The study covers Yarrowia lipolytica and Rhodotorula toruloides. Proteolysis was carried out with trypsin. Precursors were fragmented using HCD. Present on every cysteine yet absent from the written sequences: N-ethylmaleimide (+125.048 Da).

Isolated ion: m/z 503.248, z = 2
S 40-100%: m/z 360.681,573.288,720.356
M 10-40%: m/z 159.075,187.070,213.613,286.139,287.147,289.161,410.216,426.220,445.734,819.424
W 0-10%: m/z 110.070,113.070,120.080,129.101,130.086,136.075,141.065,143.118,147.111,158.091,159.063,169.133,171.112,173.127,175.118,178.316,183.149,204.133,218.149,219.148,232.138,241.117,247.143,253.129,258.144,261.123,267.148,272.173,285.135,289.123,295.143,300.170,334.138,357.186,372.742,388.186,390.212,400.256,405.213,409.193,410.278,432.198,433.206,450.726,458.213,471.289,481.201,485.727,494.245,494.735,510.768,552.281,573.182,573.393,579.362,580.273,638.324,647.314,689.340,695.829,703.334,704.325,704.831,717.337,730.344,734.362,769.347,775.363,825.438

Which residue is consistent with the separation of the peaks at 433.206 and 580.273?
The peaks are 147.067 apart, matching phenylalanine (F) with residue mass 147.068.

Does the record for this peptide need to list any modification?
The answer is no.

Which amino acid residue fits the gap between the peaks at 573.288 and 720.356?
Gap: 147.068 | Match: phenylalanine (F) | Residue mass: 147.068

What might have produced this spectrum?
DAVFFHGGR - 99%

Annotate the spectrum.
immonium H at 110.070 | immonium F at 120.080 | AV-CO internal at 143.118 | y1-NH3 at 158.091 | a2 at 159.075 | AV internal at 171.112 | y1 at 175.118 | b2 at 187.070 | y4++ at 213.613 | VF-CO internal at 219.148 | y2 at 232.138 | VF internal at 247.143 | a3 at 258.144 | FF-CO internal at 267.148 | FH internal at 285.135 | b3 at 286.139 | y5++ at 287.147 | y3 at 289.161 | FF internal at 295.143 | y6++ at 360.681 | a4 at 405.213 | y4-NH3 at 409.193 | y7++ at 410.216 | y4 at 426.220 | FFH internal at 432.198 | b4 at 433.206 | y8++ at 445.734 | p-H2O++ at 494.245 | p-NH3++ at 494.735 | a5 at 552.281 | y5 at 573.288 | b5 at 580.273 | a6 at 689.340 | y6-NH3 at 703.334 | b6 at 717.337 | y6 at 720.356 | y7 at 819.424

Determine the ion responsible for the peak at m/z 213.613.
m/z 213.613 is identified as y4++, representing the last 4 residues (HGGR), charge 2+.

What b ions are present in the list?
b2, b3, b4, b5 and b6.

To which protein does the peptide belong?
Histone-lysine N-methyltransferase, H3 lysine-4 specific (FGENESH: predicted gene_12.235, A0A0K3CKM4, Rhodotorula toruloides), residues 688 to 696 (other genes whose proteins hold it: 2).

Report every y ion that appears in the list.
y1, y2, y3, y4, y5, y6, y7 and y8.